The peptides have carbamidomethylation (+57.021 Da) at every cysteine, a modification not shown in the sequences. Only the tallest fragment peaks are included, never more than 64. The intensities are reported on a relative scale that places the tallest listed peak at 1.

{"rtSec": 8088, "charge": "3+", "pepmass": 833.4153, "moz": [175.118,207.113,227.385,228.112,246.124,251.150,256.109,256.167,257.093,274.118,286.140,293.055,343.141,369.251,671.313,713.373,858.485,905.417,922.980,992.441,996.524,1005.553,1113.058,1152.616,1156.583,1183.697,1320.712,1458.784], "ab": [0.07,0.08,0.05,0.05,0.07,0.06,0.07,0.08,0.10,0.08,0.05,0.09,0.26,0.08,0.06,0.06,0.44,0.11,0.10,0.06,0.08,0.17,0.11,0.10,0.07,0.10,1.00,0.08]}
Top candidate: WSSFFTGDLHPAFFPLFTPQR
Certainty: 90%
Modifications: none
Monoisotopic mass: 2497.2219 Da
Precursor mass error: +0.9 ppm
Intensity explained: 68%
Cleavages seen: 7 of 20
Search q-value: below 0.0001
Protein: Glutathione S-transferase, N-terminal domain (Pden_0332, A1AYV2)
Observed mass: 2497.224 Da
Residues whose order the peaks leave open: S3-H10, P11-A12, P15-Q20
Fragment annotation: y1 = 175.118 | y7 = 858.485 | y8 = 1005.553 | y9 = 1152.616 | y11 = 1320.712 | y19^2 = 1113.058 | y20^2 = 1156.583 | b2 = 274.118 | b2-H2O = 256.109 | b3-H2O = 343.141 | a2 = 246.124 | internal-LH = 251.150 | internal-GDL = 286.140

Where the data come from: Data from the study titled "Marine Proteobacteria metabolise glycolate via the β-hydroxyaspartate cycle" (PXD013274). Sampled organism(s): Paracoccus denitrificans PD1222. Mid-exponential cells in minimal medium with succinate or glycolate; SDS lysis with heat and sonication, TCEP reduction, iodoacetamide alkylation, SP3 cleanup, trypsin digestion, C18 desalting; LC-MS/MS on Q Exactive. Recorded for this sample: strain: PD1222; material: cells; time: mid-exponential phase; extract: SDS lysate, tryptic peptides (SP3). Protease used: trypsin. Instrument for these spectra: Q Exactive.